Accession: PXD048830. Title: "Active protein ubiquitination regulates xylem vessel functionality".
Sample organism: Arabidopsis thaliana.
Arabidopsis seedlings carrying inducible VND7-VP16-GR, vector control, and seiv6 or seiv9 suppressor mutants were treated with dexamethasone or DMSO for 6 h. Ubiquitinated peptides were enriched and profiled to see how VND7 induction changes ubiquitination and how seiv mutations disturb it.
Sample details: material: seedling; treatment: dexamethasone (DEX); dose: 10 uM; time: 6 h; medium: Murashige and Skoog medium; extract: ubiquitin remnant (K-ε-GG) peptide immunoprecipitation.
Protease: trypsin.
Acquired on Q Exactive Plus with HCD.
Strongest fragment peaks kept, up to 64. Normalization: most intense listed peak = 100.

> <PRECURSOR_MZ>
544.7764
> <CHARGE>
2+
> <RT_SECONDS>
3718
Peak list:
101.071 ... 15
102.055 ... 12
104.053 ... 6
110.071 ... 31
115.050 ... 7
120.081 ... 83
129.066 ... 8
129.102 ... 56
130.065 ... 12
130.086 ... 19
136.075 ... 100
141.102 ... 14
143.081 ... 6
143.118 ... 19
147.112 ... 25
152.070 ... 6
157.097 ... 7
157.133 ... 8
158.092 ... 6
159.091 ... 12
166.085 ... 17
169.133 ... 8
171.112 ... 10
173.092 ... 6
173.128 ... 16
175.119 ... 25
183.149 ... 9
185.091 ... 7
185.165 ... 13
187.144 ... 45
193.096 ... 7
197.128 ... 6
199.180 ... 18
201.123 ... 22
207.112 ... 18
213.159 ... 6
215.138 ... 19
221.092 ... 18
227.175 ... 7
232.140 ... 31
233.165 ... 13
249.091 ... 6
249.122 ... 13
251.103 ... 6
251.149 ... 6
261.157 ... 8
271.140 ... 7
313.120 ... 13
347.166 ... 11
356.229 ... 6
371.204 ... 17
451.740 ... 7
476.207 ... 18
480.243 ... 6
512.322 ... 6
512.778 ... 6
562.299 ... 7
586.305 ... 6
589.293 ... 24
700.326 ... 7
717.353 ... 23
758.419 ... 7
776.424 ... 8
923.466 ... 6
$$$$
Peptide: YGVK[GG]LTM[Oxidation]F
Assignment confidence: 45%
Peak assignments:
ion	m/z
imm(Y)	136.075
imm(F)	120.081
b2	221.092
y1	166.085
y2	313.120
y2-CH4SO	249.122
b6	776.424
a2	193.096
b4	562.299
b6-H2O	758.419
imm(M)	104.053
GVK[GG]L internal	512.322
b7	923.466
prec-CH4SO 2+	512.778